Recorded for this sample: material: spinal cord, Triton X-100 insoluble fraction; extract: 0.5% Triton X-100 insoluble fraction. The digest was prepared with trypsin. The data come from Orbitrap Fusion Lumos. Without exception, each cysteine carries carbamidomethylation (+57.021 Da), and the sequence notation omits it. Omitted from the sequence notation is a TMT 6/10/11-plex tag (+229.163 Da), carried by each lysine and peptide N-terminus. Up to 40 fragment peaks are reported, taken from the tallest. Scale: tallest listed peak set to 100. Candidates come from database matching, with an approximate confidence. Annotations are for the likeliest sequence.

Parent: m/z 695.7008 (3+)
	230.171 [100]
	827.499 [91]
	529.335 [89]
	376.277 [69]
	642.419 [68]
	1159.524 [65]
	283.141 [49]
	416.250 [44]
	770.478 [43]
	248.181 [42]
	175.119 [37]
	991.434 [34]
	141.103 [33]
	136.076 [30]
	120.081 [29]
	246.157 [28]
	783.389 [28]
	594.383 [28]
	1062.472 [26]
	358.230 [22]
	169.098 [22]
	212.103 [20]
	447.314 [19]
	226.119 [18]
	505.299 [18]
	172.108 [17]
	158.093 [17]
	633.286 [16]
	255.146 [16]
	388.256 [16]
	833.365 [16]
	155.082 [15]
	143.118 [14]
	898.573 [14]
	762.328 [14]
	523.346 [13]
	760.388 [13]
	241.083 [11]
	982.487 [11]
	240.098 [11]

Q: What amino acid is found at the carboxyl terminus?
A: Arginine, i.e. R.

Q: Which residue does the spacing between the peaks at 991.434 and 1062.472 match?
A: The gap is 71.038, which matches alanine (A), residue mass 71.037.

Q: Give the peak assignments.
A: y1 175.12, y2 246.16, y5 633.29, y6 762.33, y7 833.37, y9 991.43, y10 1062.47, y11 1159.52, b1 416.25, b2 529.34, b3 642.42, b4 770.48, b5 827.50, y1-NH3 158.09, a1 388.26, internal-PA-CO 141.10, internal-PA 169.10, internal-PAG 226.12, intact tag 230.17

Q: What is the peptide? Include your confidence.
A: WLLQGVPAGTAEEEEAR
Reliability: 99%
Close rivals: n/a

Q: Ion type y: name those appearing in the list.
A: y1, y2, y5, y6, y7, y9, y10 and y11.

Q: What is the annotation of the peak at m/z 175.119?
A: m/z 175.119 is assigned as y1, that is, the last residue (R), charge 1+.

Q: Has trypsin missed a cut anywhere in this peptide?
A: None.